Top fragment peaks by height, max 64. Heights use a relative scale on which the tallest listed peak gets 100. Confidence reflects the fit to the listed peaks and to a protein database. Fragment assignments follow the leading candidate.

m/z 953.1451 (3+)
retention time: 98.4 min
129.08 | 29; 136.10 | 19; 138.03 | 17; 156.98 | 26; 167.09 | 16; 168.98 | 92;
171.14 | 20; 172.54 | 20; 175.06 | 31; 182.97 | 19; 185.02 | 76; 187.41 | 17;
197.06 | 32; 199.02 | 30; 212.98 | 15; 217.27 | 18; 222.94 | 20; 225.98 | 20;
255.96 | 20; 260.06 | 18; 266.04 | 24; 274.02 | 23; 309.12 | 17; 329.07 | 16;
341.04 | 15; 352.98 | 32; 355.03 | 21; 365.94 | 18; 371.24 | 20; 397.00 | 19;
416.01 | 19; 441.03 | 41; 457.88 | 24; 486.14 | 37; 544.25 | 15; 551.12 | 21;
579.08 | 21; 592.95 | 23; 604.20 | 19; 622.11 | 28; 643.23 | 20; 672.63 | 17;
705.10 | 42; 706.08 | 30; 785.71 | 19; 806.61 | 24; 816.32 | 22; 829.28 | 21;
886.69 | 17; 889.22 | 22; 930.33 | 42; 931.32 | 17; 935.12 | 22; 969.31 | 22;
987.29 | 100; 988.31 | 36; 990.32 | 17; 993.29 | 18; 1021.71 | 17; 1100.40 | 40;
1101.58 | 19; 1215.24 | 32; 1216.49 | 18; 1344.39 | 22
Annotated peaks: 987.29 is y10, 185.02 is b2, 705.10 is y7, 930.33 is y9, 1100.40 is y11, 988.31 is y10 isotope, 352.98 is y7^2, 175.06 is y1, 156.98 is a2 or y1-H2O, 816.32 is b9-H2O or y8-NH3, 1344.39 is y13, 969.31 is y10-H2O, 416.01 is y4, 1101.58 is y11 isotope, 604.20 is y6, 931.32 is y9 isotope, 329.07 is y3
Top candidate: LAEAPSPAPTPSPTPVEDLGPQTSTSPGR - 90%
Cleavages seen: 10 of 28
Protein: Protein scribble homolog (SCRIB, Q14160)
Protein's organism: Homo sapiens
Observed mass: 2856.413 Da

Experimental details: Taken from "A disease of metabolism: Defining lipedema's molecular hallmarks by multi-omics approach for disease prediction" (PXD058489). The analysed material came from Homo sapiens. Conditions of this sample: run type: fraction series; material: subcutaneous adipose tissue; fraction: gel slice 1. The proteins were cleaved with trypsin. Mass spectrometer used: Orbitrap Fusion Lumos. Fragment masses are of low resolution, good to about 0.5 m/z.